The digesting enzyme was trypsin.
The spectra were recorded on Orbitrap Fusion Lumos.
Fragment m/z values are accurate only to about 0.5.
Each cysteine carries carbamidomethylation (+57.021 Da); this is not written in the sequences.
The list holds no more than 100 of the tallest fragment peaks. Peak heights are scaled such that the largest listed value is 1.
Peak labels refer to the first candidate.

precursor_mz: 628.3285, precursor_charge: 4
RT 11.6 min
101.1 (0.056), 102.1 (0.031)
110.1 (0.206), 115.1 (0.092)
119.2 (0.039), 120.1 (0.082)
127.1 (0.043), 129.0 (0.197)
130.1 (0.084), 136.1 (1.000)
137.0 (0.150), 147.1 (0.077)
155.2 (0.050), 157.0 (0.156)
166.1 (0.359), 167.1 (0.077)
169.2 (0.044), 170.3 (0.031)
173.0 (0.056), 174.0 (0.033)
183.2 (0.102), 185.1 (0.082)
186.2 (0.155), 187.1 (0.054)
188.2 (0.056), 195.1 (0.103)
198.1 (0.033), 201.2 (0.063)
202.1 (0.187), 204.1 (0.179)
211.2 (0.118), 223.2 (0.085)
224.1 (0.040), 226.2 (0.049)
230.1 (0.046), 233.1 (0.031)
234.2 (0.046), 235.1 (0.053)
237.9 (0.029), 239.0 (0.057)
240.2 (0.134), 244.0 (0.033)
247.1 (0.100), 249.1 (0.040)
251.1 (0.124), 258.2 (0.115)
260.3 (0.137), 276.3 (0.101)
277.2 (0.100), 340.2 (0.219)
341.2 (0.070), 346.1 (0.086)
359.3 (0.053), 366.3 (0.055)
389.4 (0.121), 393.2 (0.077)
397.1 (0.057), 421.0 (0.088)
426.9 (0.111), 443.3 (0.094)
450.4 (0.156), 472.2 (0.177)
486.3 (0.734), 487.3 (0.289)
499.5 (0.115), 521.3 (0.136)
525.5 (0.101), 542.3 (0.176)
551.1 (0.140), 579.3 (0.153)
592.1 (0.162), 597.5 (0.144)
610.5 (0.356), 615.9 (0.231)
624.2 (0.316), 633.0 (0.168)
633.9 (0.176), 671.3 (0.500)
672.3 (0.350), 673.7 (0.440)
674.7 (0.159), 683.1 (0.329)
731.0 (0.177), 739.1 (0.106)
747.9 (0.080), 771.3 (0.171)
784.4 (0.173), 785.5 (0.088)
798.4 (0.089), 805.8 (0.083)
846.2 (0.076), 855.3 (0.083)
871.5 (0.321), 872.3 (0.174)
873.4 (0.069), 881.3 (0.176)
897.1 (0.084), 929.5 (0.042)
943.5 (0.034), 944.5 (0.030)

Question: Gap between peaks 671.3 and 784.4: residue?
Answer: That is a gap of 113.1, so it matches leucine or isoleucine (L/I) (residue mass 113.1).

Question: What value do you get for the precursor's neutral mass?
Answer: Taking the proton mass 1.00728 off the m/z and then multiplying by 4 gives 2509.285 Da.

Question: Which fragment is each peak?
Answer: 147.1 (y1), 276.3 (y2), 389.4 (y3), 486.3 (y4), 671.3 (y6), 784.4 (y7), 871.5 (y8), 521.3 (b4), 739.1 (b12 2+), 101.1 (a1), 129.0 (y1-H2O or b2 2+), 110.1 (immonium H), 136.1 (immonium Y), 487.3 (y4 isotope), 785.5 (y7 isotope), 872.3 (y8 isotope)

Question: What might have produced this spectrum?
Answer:
1. QKYTDHLQSYVIYSLGQPLEK | secure

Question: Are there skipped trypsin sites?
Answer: After K2; 1 in total.